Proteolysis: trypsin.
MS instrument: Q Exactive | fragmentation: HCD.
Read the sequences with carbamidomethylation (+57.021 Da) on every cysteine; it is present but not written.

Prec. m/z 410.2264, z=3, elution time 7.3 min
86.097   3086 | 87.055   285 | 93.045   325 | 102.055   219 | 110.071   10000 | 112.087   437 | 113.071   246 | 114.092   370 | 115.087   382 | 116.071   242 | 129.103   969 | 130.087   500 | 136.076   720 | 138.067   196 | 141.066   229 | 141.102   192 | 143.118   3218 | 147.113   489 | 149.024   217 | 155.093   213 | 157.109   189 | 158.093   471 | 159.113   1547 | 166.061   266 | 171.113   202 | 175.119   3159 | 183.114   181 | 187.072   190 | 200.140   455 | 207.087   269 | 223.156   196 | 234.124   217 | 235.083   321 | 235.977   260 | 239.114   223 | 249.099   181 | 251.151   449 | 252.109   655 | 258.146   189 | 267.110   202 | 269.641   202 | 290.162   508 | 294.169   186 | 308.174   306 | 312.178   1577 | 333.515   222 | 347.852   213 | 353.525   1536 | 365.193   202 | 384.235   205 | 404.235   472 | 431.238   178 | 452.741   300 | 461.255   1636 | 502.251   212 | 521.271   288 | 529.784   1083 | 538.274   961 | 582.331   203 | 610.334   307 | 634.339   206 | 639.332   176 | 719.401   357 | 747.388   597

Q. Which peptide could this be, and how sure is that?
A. GLHNLRPEHR, 99%

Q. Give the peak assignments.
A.
86.097 → imm L/I
87.055 → imm N
102.055 → imm E
110.071 → imm H
112.087 → imm R-NH3
143.118 → a2+
157.109 → y1-H2O+
158.093 → y1-NH3+
171.113 → b2+
175.119 → y1+
223.156 → int. LH-CO
239.114 → int. EH-CO
249.099 → int. EH-H2O
251.151 → int. LH
252.109 → int. HN
267.110 → int. EH
269.641 → y4++
290.162 → b3-H2O+
294.169 → y2-H2O+
308.174 → b3+
312.178 → y2+
353.525 → y8+++
365.193 → int. LHN
384.235 → int. NLR
404.235 → y6++
452.741 → y7-NH3++
461.255 → y7++
521.271 → y8-NH3++
529.784 → y8++
538.274 → y4+